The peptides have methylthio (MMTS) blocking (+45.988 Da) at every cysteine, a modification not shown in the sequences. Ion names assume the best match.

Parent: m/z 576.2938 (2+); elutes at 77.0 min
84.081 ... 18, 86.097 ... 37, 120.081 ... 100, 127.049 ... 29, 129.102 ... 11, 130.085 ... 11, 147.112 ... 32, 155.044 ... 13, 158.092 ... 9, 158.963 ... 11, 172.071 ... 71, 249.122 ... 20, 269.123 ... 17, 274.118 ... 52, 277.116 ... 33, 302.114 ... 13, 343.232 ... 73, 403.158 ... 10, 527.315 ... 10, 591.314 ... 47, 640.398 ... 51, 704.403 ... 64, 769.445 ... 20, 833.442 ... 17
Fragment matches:
mz,ion
147.112,y1 +K
343.232,y3 +PV
591.314,y5 +TM[+15.9949]
704.403,y6 +I
833.442,y7 +E
172.071,b2 +GN
129.102,y1-H2O
130.085,y1-NH3
527.315,y5-CH4SO
640.398,y6-CH4SO
769.445,y7-CH4SO
155.044,b2-NH3
302.114,b3-NH3
249.122,int(FE-CO)
277.116,int(FE)
84.081,imm(K-NH3)
86.097,imm(L/I)
120.081,imm(F)
Putative peptide: GNFEITM[+15.9949]PVK (prob. 99%)
Modifications: oxidation on M7
Molecular formula: C51H82N12O16S
Monoisotopic mass: 1150.5692 Da
Protein: Cruciform DNA-recognizing protein 1 (CRP1, P38845)

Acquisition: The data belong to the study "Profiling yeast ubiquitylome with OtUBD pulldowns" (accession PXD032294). The origin of the sample is Saccharomyces cerevisiae. Sample details: material: whole cell lysate, affinity pulldown eluate; medium: YPD; time: mid-exponential phase. The peptides come from proteins digested with trypsin. Note that the instrument was Q Exactive.